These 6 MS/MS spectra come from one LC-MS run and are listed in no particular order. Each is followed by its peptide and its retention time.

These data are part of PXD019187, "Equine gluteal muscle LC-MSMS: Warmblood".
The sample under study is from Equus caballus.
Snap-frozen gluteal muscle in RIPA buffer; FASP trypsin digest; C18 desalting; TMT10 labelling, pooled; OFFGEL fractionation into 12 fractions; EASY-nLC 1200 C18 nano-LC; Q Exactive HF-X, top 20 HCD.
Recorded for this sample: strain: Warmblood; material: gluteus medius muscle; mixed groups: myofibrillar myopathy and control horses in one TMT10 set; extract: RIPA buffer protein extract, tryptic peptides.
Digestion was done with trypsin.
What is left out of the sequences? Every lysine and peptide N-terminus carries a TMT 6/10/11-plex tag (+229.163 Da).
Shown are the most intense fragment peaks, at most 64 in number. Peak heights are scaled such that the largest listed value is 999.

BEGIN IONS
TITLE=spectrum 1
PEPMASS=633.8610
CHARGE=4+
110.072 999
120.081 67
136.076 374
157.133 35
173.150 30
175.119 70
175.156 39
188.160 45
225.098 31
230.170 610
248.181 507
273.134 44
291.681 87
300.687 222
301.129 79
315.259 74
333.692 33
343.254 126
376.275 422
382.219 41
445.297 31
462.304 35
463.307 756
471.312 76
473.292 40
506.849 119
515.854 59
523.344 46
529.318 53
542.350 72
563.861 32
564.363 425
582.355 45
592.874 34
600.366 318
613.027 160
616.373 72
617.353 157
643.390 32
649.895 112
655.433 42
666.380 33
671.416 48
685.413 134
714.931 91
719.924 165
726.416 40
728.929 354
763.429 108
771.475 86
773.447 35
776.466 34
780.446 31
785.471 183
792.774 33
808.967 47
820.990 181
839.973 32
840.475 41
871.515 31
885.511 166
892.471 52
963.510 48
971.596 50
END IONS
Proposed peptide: LQALKDGGGASLAEYHSK, near certain
Labelled peaks:
376.275 → y1
463.307 → y2
600.366 → y3
300.687 → y3^2
763.429 → y4
382.219 → y4^2
892.471 → y5
963.510 → y6
343.254 → b1
471.312 → b2
542.350 → b3
655.433 → b4
506.849 → b5^2
564.363 → b6^2
592.874 → b7^2
649.895 → b9^2
685.413 → b10^2
728.929 → b11^2
785.471 → b12^2
820.990 → b13^2
885.511 → b14^2
445.297 → y2-18
582.355 → y3-18
291.681 → y3-18^2
719.924 → b11-18^2
776.466 → b12-18^2
315.259 → a1
225.098 → internal HS
273.134 → internal YH-28
301.129 → internal YH
473.292 → internal KD
110.072 → imm. H
136.076 → imm. Y
230.170 → whole tag
Elution time: 55.5 minutes

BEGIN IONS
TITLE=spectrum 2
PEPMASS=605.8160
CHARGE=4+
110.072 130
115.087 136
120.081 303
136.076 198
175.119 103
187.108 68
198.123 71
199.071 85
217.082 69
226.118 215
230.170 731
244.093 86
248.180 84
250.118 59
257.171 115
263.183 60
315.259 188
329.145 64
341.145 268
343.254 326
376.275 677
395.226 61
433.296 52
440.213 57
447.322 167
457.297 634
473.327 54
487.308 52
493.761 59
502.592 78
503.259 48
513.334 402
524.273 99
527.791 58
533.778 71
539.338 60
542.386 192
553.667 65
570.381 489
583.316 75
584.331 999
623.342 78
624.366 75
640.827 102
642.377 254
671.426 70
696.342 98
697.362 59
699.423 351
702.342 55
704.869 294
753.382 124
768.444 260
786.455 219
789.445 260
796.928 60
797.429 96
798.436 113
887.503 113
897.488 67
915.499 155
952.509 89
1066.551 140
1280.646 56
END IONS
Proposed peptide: INLESEPQDVNYFEHK, near certain
Labelled peaks:
376.275 → y1
513.334 → y2
257.171 → y2^2
642.377 → y3
789.445 → y4
395.226 → y4^2
952.509 → y5
1066.551 → y6
533.778 → y6^2
583.316 → y7^2
1280.646 → y8
640.827 → y8^2
753.382 → y10^2
502.592 → y10^3
343.254 → b1
457.297 → b2
570.381 → b3
699.423 → b4
786.455 → b5
915.499 → b6
624.366 → y3-18
696.342 → y9-17^2
768.444 → b5-18
897.488 → b6-18
315.259 → a1
542.386 → a3
671.426 → a4
887.503 → a6
198.123 → internal PQ-28
199.071 → internal ES-18
217.082 → internal ES
226.118 → internal PQ
244.093 → internal QD
329.145 → internal DVN
341.145 → internal PQD
440.213 → internal PQDV
110.072 → imm. H
120.081 → imm. F
136.076 → imm. Y
230.170 → whole tag
Elution time: 69.7 minutes

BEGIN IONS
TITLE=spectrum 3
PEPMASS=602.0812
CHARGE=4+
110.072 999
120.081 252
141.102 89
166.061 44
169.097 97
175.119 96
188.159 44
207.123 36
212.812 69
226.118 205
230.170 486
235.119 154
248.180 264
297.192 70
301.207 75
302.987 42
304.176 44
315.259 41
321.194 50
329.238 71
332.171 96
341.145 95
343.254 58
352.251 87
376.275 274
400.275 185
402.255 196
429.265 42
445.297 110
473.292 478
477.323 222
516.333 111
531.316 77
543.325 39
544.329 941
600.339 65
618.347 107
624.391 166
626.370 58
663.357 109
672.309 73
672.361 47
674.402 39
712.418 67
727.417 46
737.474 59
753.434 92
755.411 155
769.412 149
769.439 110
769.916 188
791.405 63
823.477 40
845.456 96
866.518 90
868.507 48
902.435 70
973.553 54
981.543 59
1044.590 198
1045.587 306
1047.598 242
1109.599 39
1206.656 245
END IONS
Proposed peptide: ATAAPAGVPPHPQDLEFTK, near certain
Labelled peaks:
376.275 → y1
477.323 → y2
624.391 → y3
753.434 → y4
866.518 → y5
981.543 → y6
1109.599 → y7
1206.656 → y8
672.361 → y9^2
769.412 → y11^2
301.207 → b1
402.255 → b2
473.292 → b3
544.329 → b4
712.418 → b6
769.439 → b7
868.507 → b8
600.339 → b11^2
663.357 → y9-18^2
445.297 → a3
516.333 → a4
141.102 → internal AP-28
169.097 → internal AP
207.123 → internal PH-28
226.118 → internal PQ
235.119 → internal PH
332.171 → internal PPH
341.145 → internal PQD
672.309 → internal PPHPQD
110.072 → imm. H
120.081 → imm. F
230.170 → whole tag
769.916 → y11^2 13C
Elution time: 59.1 minutes

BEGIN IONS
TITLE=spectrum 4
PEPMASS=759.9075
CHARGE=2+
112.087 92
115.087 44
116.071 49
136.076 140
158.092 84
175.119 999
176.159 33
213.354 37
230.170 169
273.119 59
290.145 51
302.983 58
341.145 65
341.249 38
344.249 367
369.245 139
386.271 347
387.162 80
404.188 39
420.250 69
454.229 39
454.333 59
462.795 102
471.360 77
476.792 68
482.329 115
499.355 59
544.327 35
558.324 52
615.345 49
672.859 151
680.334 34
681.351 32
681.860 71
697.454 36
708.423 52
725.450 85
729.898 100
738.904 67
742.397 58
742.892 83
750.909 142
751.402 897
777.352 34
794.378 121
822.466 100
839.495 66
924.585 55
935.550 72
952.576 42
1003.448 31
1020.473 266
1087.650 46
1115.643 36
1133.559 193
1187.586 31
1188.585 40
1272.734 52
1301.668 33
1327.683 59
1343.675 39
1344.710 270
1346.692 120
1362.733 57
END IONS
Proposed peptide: RLPENLYNDR, near certain
Labelled peaks:
175.119 → y1
290.145 → y2
404.188 → y3
680.334 → y5
794.378 → y6
1020.473 → y8
1133.559 → y9
386.271 → b1
499.355 → b2
725.450 → b4
839.495 → b5
420.250 → b5^2
952.576 → b6
476.792 → b6^2
1115.643 → b7
558.324 → b7^2
615.345 → b8^2
1344.710 → b9
672.859 → b9^2
158.092 → y1-17
273.119 → y2-17
387.162 → y3-17
777.352 → y6-17
1003.448 → y8-17
482.329 → b2-17
708.423 → b4-17
822.466 → b5-17
935.550 → b6-17
1327.683 → b9-17
471.360 → a2
697.454 → a4
924.585 → a6
1087.650 → a7
750.909 → prec-18^2
751.402 → prec-17^2
341.145 → internal PEN
454.229 → internal LPEN
112.087 → imm. R-17
136.076 → imm. Y
230.170 → whole tag
Elution time: 44.9 minutes

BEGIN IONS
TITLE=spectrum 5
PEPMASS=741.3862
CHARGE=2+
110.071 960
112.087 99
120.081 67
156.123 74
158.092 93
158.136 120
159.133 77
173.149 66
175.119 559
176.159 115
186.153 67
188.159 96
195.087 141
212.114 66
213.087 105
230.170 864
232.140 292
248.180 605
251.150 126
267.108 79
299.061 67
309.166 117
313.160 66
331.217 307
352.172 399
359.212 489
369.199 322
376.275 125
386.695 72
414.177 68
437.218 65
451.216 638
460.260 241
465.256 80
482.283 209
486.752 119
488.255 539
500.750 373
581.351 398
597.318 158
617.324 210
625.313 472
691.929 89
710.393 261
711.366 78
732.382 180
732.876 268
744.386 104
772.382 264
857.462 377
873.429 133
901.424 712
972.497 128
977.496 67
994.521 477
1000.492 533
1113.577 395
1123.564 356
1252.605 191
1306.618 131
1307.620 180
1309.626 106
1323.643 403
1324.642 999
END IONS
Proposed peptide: EEHFEVLHGR, near certain
Labelled peaks:
175.119 → y1
232.140 → y2
369.199 → y3
482.283 → y4
581.351 → y5
710.393 → y6
857.462 → y7
994.521 → y8
1123.564 → y9
359.212 → b1
488.255 → b2
625.313 → b3
772.382 → b4
901.424 → b5
451.216 → b5^2
1000.492 → b6
500.750 → b6^2
1113.577 → b7
158.092 → y1-17
352.172 → y3-17
465.256 → y4-17
977.496 → y8-17
331.217 → a1
460.260 → a2
597.318 → a3
744.386 → a4
873.429 → a5
972.497 → a6
732.382 → prec-18^2
732.876 → prec-17^2
195.087 → internal HG
251.150 → internal LH
267.108 → internal EH
414.177 → internal EHF
110.071 → imm. H
112.087 → imm. R-17
120.081 → imm. F
230.170 → whole tag
Elution time: 35.6 minutes

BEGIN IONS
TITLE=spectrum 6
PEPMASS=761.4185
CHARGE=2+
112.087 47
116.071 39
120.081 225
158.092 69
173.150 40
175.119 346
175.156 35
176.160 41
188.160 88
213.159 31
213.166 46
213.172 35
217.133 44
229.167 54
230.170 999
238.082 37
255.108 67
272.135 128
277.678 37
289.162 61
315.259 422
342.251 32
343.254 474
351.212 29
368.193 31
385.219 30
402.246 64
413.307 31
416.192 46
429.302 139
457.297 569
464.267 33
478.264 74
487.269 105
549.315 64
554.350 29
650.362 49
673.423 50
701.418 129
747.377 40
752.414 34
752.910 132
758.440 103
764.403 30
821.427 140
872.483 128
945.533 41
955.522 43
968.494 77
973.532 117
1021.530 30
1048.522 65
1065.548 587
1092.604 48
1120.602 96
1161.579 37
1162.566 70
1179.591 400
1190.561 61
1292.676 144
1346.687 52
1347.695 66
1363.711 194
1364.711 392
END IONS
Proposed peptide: LNPFGNTFLNR, near certain
Labelled peaks:
175.119 → y1
289.162 → y2
402.246 → y3
549.315 → y4
650.362 → y5
764.403 → y6
821.427 → y7
968.494 → y8
1065.548 → y9
1179.591 → y10
343.254 → b1
457.297 → b2
554.350 → b3
701.418 → b4
758.440 → b5
872.483 → b6
973.532 → b7
1120.602 → b8
158.092 → y1-17
272.135 → y2-17
385.219 → y3-17
747.377 → y6-17
1048.522 → y9-17
1161.579 → y10-18
1162.566 → y10-17
955.522 → b7-18
315.259 → a1
429.302 → a2
673.423 → a4
945.533 → a7
1092.604 → a8
752.414 → prec-18^2
752.910 → prec-17^2
416.192 → internal NPFG
112.087 → imm. R-17
120.081 → imm. F
230.170 → whole tag
Elution time: 78.5 minutes